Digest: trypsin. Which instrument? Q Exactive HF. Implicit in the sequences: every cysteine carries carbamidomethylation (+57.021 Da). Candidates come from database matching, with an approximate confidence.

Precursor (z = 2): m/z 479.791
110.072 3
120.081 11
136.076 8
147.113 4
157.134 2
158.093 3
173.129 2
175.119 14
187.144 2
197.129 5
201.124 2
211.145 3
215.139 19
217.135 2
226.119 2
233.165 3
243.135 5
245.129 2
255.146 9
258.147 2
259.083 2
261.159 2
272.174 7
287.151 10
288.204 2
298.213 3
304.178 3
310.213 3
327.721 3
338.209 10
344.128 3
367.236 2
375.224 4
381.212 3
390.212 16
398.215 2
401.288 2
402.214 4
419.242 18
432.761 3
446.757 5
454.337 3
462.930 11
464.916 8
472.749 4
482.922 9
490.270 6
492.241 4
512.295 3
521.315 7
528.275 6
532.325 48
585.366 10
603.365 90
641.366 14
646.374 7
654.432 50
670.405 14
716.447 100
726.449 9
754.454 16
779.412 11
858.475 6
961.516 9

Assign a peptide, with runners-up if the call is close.
EILALFPR 99%

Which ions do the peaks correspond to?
{"y1": 175.12, "y2": 272.17, "y3": 419.24, "y4": 532.33, "y5": 603.37, "y6": 716.45, "b2": 243.14, "y1-NH3": 158.09, "y2-NH3": 255.15, "y3-NH3": 402.21, "b3-H2O": 338.21, "a2": 215.14, "FP-CO internal": 217.14, "LF-CO internal": 233.17, "FP internal": 245.13, "LF internal": 261.16, "ILA internal": 298.21, "immonium F": 120.08}

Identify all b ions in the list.
b2.

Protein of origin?
Putative nucleoporin FG repeat region protein (BN1205_098490, A0A125YJZ0, Toxoplasma gondii), residues 1707 to 1714.